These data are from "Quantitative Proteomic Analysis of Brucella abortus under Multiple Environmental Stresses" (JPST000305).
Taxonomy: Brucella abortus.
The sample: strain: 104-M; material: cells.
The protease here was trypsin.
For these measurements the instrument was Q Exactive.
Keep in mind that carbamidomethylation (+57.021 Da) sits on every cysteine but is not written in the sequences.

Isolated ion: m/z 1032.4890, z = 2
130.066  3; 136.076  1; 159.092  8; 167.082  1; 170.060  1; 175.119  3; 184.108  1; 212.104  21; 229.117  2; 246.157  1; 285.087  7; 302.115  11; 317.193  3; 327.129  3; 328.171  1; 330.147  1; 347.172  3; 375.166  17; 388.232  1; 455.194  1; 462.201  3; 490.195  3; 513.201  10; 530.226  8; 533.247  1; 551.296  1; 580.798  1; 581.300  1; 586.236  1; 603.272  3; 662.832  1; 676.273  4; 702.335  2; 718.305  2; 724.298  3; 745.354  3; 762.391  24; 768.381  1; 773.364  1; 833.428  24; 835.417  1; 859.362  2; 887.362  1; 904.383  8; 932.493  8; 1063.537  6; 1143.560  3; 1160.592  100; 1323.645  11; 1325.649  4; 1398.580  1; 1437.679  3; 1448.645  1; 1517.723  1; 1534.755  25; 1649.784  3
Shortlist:
* WDLDPNYPMVAPNYAAAR - 99%
Mods: none
Elemental formula: C94H134N24O27S
Error: +3.1 ppm
Share of listed intensity explained: 84%
Bonds covered: 14 of 17
From protein: Transcriptional regulator (BruAb1_0591, Q57EG5)
Protein's organism: Brucella abortus
Measured neutral mass: 2062.963 Da
Explained peaks: Imm-Y = 136.076, Imm-W = 159.092, y1 = 175.119, internal PN-CO = 184.108, internal PN = 212.104, internal DL = 229.117, y2 = 246.157, b2 = 302.115, y3 = 317.193, internal DPN = 327.129, internal PMV = 328.171, internal PNY = 375.166, y4 = 388.232, internal DPNY = 490.195, b4 = 530.226, y5 = 551.296, y11++ = 580.798, y11++ isotope = 581.300, internal PNYPMV = 702.335, b6-NH3 = 724.298, y7 = 762.391, y8 = 833.428, b7-NH3 = 887.362, b7 = 904.383, y9 = 932.493, y10 = 1063.537, y11-NH3 = 1143.560, y11 = 1160.592, y12 = 1323.645, y14-NH3 = 1517.723, y14 = 1534.755, y15 = 1649.784